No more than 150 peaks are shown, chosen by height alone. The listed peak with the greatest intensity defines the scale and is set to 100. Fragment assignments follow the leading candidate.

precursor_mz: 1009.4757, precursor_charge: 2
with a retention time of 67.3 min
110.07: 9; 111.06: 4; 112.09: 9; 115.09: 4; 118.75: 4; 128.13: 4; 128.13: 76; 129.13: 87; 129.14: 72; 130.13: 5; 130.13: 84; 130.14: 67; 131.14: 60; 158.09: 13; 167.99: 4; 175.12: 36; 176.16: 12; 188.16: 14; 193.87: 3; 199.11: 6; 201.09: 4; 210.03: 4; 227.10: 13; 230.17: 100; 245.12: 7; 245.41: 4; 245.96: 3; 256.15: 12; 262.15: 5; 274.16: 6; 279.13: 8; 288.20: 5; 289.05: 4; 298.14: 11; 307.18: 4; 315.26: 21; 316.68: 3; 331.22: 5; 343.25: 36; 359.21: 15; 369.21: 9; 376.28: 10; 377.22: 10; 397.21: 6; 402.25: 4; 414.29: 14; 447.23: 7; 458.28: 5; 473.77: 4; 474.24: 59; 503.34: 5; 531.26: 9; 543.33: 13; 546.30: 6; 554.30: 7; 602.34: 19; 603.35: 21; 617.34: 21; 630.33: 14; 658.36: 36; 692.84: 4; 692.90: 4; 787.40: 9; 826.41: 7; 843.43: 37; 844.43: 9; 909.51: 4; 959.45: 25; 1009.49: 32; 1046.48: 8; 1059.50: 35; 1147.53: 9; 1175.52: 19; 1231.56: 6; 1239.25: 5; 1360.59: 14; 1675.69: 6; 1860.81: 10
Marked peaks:
175.12: y1 +R
262.15: y2 +S
447.23: y4 +GQ
546.30: y5 +V
617.34: y6 +A
843.43: y8 +PE
1059.50: y10 +SE
1231.56: y12 +GD
1360.59: y13 +E
1675.69: y16 +AED
343.25: b1 +[TMT6plex]-L
414.29: b2 +A
543.33: b3 +E
658.36: b4 +D
787.40: b5 +E
959.45: b7 +GD
1046.48: b8 +S
1175.52: b9 +E
158.09: y1-17
245.12: y2-17
826.41: b6-18
315.26: a1
1147.53: a9
199.11: internal EP-28
201.09: internal AE
227.10: internal EP
298.14: internal PEA
397.21: internal PEAV
112.09: immonium R-17
230.17: tag ion
128.13: reporter
128.13: reporter
129.13: reporter
129.14: reporter
130.13: reporter
130.13: reporter
130.14: reporter
131.14: reporter
844.43: y8+i
Potential peptides:
#1 [TMT6plex]-LAEDEGDSEPEAVGQSR (0.99)
Formula: C79[13C]4H133N22[15N]O35
Precursor error: -3.5 ppm
Share of listed intensity explained: 73%
Bond coverage: 13 of 16

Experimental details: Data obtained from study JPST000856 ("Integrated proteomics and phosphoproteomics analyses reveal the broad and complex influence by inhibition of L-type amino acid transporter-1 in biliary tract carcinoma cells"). The origin of the sample is Homo sapiens. Sample details: strain: KKU-213; material: biliary tract cancer cells; extract: whole proteome. Proteolytic enzyme: trypsin. Note that the instrument was Q Exactive.